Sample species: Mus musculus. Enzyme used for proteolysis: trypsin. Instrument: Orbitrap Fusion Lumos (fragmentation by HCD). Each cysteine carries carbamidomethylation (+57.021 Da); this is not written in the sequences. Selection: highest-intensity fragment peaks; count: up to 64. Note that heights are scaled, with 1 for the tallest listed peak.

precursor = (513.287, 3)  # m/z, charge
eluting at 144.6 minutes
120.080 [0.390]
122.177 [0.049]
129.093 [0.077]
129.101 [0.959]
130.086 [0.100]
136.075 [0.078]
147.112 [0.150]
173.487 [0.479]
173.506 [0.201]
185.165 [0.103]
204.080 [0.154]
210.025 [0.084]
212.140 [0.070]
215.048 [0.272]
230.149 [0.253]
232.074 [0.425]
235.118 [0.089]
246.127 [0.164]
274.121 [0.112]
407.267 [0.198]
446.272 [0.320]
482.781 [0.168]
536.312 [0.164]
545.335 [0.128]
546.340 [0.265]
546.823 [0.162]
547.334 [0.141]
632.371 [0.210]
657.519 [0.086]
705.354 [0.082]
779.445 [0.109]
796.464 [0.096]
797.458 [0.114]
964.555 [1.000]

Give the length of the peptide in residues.
Peptide length = 13 residues.

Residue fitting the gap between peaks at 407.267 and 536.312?
Taking the difference yields 129.045, in agreement with glutamate (E), residue mass 129.043.

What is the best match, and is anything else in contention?
1) ACLTKPAFLEFLK - confident, 99%

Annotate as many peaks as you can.
- immonium F, 120.080
- y1-H2O, 129.101
- y1-NH3, 130.086
- y1, 147.112
- a2, 204.080
- internal-TK-H2O, 212.140
- internal-TK, 230.149
- b2, 232.074
- internal-CL-CO, 246.127
- internal-CL, 274.121
- y3, 407.267
- y8++, 482.781
- y4, 536.312
- y9++, 546.823
- y5-NH3, 632.371
- y6-NH3, 779.445
- y6, 796.464
- y8, 964.555

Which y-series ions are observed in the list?
y1, y3, y4, y6, y8 and y9.

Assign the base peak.
That's y8 at m/z 964.555, in other words the last 8 residues (PAFLEFLK), charge 1+.

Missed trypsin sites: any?
No missed sites.